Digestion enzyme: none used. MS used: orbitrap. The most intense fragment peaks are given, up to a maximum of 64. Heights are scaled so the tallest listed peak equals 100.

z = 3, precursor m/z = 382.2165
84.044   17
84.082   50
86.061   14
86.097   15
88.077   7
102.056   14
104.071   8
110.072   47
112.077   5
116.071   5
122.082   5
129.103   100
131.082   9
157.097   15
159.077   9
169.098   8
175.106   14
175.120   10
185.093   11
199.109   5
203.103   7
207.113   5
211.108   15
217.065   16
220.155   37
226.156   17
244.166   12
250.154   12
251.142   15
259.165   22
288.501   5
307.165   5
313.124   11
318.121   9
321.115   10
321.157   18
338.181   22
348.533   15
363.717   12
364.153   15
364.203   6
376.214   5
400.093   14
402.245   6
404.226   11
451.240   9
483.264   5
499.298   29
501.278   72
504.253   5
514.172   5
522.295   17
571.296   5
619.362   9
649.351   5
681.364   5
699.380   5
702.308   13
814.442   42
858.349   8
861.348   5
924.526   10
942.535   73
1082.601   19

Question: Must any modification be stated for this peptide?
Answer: No, none to report.

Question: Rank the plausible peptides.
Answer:
* TTKSRPETPK	high, 99%

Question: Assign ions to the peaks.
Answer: 84.044 [imm. E-H2O] | 84.082 [imm. K-NH3] | 102.056 [imm. E] | 129.103 [y1-H2O+] | 157.097 [b3-H2O++] | 175.106 [a2+] | 185.093 [b2-H2O+] | 203.103 [b2+] | 226.156 [y2-H2O+] | 244.166 [y2+] | 348.533 [y9+++] | 376.214 [precursor-H2O+++] | 451.240 [b8++] | 522.295 [y9++] | 814.442 [y7+] | 924.526 [y8-H2O+] | 942.535 [y8+]